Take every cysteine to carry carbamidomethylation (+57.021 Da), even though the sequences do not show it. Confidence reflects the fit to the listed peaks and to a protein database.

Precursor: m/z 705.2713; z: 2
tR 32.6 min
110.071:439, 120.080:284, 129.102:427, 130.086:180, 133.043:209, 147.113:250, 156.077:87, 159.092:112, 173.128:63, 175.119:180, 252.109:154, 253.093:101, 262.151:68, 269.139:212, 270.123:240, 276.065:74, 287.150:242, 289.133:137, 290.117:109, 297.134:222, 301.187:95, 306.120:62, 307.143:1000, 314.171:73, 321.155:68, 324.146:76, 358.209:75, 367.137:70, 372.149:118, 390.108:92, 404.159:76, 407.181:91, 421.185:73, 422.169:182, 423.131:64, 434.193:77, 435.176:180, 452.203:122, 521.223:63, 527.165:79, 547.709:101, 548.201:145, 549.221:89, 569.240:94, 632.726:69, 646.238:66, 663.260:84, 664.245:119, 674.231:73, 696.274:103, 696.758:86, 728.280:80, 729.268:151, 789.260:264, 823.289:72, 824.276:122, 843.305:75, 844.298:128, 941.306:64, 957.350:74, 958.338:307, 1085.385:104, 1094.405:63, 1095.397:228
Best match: QWHNDCFN[+0.9840]CK - 99%
Chemical formula: C59H80N18O19S2
Precursor mass error: -0.6 ppm
Intensity explained: 72%
Backbone bonds with an ion: 8 of 9
Source protein: Four and a half LIM domains protein 2 (FHL2, Q14192)
Location: 243-252
Observed mass: 1408.528 Da
Residues whose order the peaks leave open: Q1-W2
Peak annotations: 147.113 y1 +K; 307.143 y2 +C; 422.169 y3 +N[+0.9840]; 569.240 y4 +F; 729.268 y5 +C; 844.298 y6 +D; 958.338 y7 +N; 1095.397 y8 +H; 548.201 y8++; 452.203 b3 +QWH; 129.102 y1-H2O; 130.086 y1-NH3; 289.133 y2-H2O; 290.117 y2-NH3; 404.159 y3-H2O; 941.306 y7-NH3; 632.726 y9-NH3++; 297.134 b2-H2O; 434.193 b3-H2O; 435.176 b3-NH3; 549.221 b4-NH3; 663.260 b5-H2O; 664.245 b5-NH3; 823.289 b6-H2O; 824.276 b6-NH3; 1085.385 b8-H2O; 287.150 a2; 696.758 parent-NH3++; 252.109 internal HN; 276.065 internal DC; 324.146 internal WH; 367.137 internal HND; 390.108 internal NDC; 423.131 internal DCF; 527.165 internal HNDC; 110.071 imm. H; 120.080 imm. F; 133.043 imm. C(cam); 159.092 imm. W

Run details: The sample analysed here came from Homo sapiens. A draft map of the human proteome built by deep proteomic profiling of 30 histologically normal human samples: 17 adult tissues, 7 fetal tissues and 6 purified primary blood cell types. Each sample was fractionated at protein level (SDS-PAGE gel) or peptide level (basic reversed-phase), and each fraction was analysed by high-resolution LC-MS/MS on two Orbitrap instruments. Sample conditions: clinical group: histologically normal; time: adult; material: heart; extract: SDS-PAGE gel protein fractionation; method: gel fractionation, LTQ Orbitrap Elite; fraction: 16. Cleavage enzyme: trypsin. Peptides were fragmented with HCD.